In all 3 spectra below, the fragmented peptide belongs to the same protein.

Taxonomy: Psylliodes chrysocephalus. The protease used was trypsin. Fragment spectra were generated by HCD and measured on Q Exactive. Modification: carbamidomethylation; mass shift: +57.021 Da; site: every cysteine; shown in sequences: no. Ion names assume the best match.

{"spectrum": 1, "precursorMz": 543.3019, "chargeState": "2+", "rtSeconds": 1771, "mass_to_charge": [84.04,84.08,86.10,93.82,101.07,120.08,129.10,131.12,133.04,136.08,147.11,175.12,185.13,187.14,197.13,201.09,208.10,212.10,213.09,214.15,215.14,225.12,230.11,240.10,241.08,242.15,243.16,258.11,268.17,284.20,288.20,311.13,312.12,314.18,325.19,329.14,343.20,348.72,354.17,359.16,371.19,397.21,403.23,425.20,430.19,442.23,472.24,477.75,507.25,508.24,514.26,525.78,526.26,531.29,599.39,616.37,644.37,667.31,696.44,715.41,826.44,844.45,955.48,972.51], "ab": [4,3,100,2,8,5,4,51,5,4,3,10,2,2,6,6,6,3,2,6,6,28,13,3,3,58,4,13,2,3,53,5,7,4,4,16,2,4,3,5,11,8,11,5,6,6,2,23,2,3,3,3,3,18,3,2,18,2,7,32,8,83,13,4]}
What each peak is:
y1: 175.12
y2: 288.20
y3: 403.23
y4: 531.29
y5: 644.37
y6: 715.41
y7: 844.45
y8: 972.51
b2: 242.15
b3: 371.19
b4: 442.23
y4-NH3: 514.26
y5-NH3 2+: 314.18
y7-H2O: 826.44
y8-NH3: 955.48
y8-H2O 2+: 477.75
b2-NH3: 225.12
b3-NH3: 354.17
b4-NH3: 425.20
a2: 214.15
a3: 343.20
int(AL): 185.13
int(EA): 201.09
int(QE-CO): 230.11
int(QE-H2O): 240.10
int(QE): 258.11
int(QEA-H2O): 311.13
int(QEA): 329.14
imm E-H2O: 84.04
imm L/I: 86.10
imm Q: 101.07
ID: LQEALQDLR, 99%

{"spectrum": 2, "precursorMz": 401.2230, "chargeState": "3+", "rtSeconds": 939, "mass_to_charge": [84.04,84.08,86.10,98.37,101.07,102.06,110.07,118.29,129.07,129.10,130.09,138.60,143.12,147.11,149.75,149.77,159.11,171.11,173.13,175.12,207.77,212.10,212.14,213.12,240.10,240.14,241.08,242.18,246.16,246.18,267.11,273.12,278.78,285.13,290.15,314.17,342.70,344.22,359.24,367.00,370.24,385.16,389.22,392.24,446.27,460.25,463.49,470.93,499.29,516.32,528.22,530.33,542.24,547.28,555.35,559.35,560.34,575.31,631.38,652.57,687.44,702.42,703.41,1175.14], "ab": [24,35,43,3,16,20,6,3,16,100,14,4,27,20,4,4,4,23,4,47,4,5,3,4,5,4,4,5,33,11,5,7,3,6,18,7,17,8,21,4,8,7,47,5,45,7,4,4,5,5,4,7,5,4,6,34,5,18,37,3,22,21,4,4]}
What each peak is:
y1: 175.12
y2: 246.16
y3: 359.24
y4: 446.27
y5: 575.31
b3: 370.24
b4: 499.29
b2-NH3: 240.14
imm E-H2O: 84.04
imm K-NH3: 84.08
imm L/I: 86.10
imm Q: 101.07
imm E: 102.06
ID: KQLEQESLAR, 99%

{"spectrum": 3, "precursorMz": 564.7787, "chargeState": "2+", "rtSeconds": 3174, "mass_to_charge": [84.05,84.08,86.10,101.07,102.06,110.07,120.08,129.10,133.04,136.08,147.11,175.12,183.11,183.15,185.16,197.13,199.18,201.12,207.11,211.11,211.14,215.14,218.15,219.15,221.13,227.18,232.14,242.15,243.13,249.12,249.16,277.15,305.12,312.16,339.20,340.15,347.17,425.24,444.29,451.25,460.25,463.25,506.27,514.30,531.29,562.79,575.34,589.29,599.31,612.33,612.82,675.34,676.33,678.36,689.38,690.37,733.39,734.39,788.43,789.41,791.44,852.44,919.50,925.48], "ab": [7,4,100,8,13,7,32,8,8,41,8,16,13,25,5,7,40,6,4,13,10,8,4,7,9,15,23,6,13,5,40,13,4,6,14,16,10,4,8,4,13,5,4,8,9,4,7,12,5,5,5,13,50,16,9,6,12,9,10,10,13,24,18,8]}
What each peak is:
y1: 175.12
y2: 232.14
y3: 347.17
y4: 460.25
y5: 589.29
y6: 676.33
y7: 789.41
b2: 211.11
b3: 340.15
a1: 84.05
a2: 183.11
a3: 312.16
imm L/I: 86.10
imm Q: 101.07
imm E: 102.06
ID: (pyro)-QVEISEIDGR, 99%

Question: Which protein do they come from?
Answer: Lamin (PSYICH_LOCUS3194, A0A9P0CK42).

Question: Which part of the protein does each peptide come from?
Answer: KQLEQESLAR (181-190), QVEISEIDGR (223-232), LQEALQDLR (241-249).

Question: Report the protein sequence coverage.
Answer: That is 29 of 584 residues, so 5%.